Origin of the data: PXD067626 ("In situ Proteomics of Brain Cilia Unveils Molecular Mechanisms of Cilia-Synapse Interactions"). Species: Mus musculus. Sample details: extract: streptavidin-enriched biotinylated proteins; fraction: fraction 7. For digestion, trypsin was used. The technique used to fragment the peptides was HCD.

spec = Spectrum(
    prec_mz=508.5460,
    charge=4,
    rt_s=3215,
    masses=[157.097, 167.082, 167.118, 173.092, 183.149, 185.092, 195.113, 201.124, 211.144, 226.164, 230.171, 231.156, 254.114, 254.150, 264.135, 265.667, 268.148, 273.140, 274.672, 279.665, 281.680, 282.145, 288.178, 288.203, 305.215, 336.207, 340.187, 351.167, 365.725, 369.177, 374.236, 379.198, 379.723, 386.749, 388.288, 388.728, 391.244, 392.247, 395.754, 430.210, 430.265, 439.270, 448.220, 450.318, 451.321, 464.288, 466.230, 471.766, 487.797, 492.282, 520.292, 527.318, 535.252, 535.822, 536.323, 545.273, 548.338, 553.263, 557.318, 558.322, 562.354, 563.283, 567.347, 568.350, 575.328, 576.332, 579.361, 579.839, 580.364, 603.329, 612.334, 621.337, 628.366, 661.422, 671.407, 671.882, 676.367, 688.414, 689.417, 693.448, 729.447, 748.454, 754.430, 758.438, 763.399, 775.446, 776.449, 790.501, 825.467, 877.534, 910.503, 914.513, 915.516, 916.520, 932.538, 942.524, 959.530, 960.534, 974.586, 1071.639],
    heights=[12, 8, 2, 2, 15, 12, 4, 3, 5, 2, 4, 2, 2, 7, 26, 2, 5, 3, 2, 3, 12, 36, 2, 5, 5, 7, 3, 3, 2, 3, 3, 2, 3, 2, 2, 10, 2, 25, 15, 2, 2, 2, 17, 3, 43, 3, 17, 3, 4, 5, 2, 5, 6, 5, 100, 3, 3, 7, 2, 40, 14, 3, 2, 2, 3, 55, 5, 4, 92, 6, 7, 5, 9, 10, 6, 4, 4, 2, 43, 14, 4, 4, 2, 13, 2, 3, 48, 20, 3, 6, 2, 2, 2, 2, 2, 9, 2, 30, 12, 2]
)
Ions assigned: 451.321: y1 +K(+304.21); 226.164: y1++; 580.364: y2 +E; 693.448: y3 +I; 790.501: y4 +P; 395.754: y4++; 877.534: y5 +S; 439.270: y5++; 974.586: y6 +P; 487.797: y6++; 1071.639: y7 +P; 536.323: y7++; 579.839: y8++ +S; 628.366: y9++ +P; 671.882: y10++ +S; 392.247: b1 +(+304.21)-S; 576.332: b3 +PS; 689.417: b4 +L; 776.449: b5 +S; 960.534: b7 +PS; 562.354: y2-H2O; 281.680: y2-H2O++; 386.749: y4-H2O++; 430.265: y5-H2O++; 527.318: y7-H2O++; 558.322: b3-H2O; 671.407: b4-H2O; 758.438: b5-H2O; 942.524: b7-H2O; 548.338: a3; 661.422: a4; 748.454: a5; 932.538: a7; 157.097: int. PS-CO; 167.082: int. PS-H2O; 167.118: int. PP-CO; 183.149: int. PI-CO; 185.092: int. PS; 195.113: int. PP; 201.124: int. SL; 211.144: int. PI; 264.135: int. PSP-H2O; 282.145: int. PSP; 340.187: int. PIE; 369.177: int. SPSP; 379.198: int. PSPP; 466.230: int. PSPPS; 492.282: int. PPSPI; 563.283: int. PSPPSP; 305.215: cleaved tag
Sequence: (+304.21)-SPSLSPSPPSPIEK(+304.21) [99%]
Calculated mass: 2030.1545 Da
Backbone bonds with an ion: 12 of 13
Precursor neutral mass: 2030.155 Da